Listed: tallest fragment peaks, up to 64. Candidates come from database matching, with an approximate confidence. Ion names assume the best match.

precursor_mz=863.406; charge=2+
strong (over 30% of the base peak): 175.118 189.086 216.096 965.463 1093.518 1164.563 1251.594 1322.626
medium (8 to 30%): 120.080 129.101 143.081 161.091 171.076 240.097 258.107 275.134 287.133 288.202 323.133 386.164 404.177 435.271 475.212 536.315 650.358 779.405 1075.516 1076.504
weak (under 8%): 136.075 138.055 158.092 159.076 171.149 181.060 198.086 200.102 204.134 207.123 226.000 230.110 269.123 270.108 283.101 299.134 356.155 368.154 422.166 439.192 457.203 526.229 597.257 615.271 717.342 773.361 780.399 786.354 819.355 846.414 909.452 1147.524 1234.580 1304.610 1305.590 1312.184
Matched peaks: 175.118 -> y1 +R | 288.202 -> y2 +I | 435.271 -> y3 +F | 536.315 -> y4 +T | 650.358 -> y5 +N | 779.405 -> y6 +E | 965.463 -> y8 +GE | 1093.518 -> y9 +Q | 1164.563 -> y10 +A | 1251.594 -> y11 +S | 1322.626 -> y12 +A | 189.086 -> b2 +ST | 404.177 -> b4 +SQ | 475.212 -> b5 +A | 158.092 -> y1-NH3 | 1075.516 -> y9-H2O | 1076.504 -> y9-NH3 | 1147.524 -> y10-NH3 | 1234.580 -> y11-NH3 | 1304.610 -> y12-H2O | 1305.590 -> y12-NH3 | 717.342 -> y13-NH3++ | 171.076 -> b2-H2O | 258.107 -> b3-H2O | 386.164 -> b4-H2O | 457.203 -> b5-H2O | 615.271 -> b7-H2O | 161.091 -> a2 | 159.076 -> internal AS | 198.086 -> internal SQ-H2O | 200.102 -> internal QA | 216.096 -> internal SQ | 269.123 -> internal SQA-H2O | 287.133 -> internal SQA | 120.080 -> imm(F)
Best hit: STSQASAQGEENTFIR, 0.99
Mods: none
Molecular formula: C70H112N22O29
Calculated monoisotopic mass: 1724.7966 Da
Matched intensity: 81%
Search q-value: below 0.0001
Species: Phaeodactylum tricornutum
Order not fixed by the main ion series: S1-T2, S3-Q4, G9-E10

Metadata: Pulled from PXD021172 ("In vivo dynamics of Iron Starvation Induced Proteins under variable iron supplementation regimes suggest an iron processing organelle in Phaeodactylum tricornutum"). The sample comes from Phaeodactylum tricornutum. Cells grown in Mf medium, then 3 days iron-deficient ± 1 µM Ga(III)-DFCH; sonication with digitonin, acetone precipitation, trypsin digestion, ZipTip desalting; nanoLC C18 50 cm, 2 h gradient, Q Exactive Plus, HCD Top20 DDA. Recorded for this sample: material: cells. Protein cleavage by trypsin. Acquisition instrument: Q Exactive Plus.